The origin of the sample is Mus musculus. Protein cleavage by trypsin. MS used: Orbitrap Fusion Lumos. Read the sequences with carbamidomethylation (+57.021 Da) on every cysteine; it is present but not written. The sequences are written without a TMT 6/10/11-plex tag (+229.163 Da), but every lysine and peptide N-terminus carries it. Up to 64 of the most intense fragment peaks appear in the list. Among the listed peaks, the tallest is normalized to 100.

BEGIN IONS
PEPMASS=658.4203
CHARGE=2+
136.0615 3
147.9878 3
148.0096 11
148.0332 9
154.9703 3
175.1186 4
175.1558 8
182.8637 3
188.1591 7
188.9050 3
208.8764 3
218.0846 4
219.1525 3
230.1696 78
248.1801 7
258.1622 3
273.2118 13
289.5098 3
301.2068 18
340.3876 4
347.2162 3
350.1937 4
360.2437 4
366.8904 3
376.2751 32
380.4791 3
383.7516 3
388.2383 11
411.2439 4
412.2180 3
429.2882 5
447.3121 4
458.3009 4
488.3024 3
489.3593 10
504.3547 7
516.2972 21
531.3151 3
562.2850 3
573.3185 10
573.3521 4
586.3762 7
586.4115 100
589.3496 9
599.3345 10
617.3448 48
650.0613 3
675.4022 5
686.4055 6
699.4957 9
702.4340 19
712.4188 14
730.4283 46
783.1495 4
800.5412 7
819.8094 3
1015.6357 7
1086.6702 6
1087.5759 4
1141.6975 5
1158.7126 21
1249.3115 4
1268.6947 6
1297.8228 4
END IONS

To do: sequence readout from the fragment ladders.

Converting the precursor at m/z 658.4203 (2+) to neutral mass gives 1314.826 Da.

y ladder as read from the C-terminus, with water plus a proton (19.018) as the base:
y1 376.2751: +357.2573 = K(+229.16)
y2 489.3593: +113.0842 = L/I
y3 586.4115: +97.0522 = P
y4 699.4957: +113.0842 = L/I
y5 800.5412: +101.0455 = T
y7 1015.6357: +215.0945 = a gap that may be N + T, or Q + S (this step gives no order)
From the last y ion to the intact peptide (MH+): 300.20 = A with the terminal +229.16

Reading the b ions from the N-terminus, with a proton (1.007) as the start:
b1 301.2068: +300.1995 = A with the terminal +229.16
b2 388.2383: +87.0315 = S
b3 516.2972: +128.0589 = Q
b4 617.3448: +101.0476 = T
b5 730.4283: +113.0835 = L/I
From the final b ion to the full peptide (MH+, water subtracted): 567.39 = an unread stretch

Matched to ASQTIPLK, 1314.828 Da calc. These steps cannot tell L from I.

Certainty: confident, 99%
Labelled peaks:
230.1696: cleaved tag
273.2118: a1
301.2068: b1
360.2437: a2
376.2751: y1
388.2383: b2
488.3024: a3
489.3593: y2
516.2972: b3
586.4115: y3
589.3496: a4
599.3345: b4-H2O
617.3448: b4
699.4957: y4
702.4340: a5
712.4188: b5-H2O
730.4283: b5
800.5412: y5
1015.6357: y7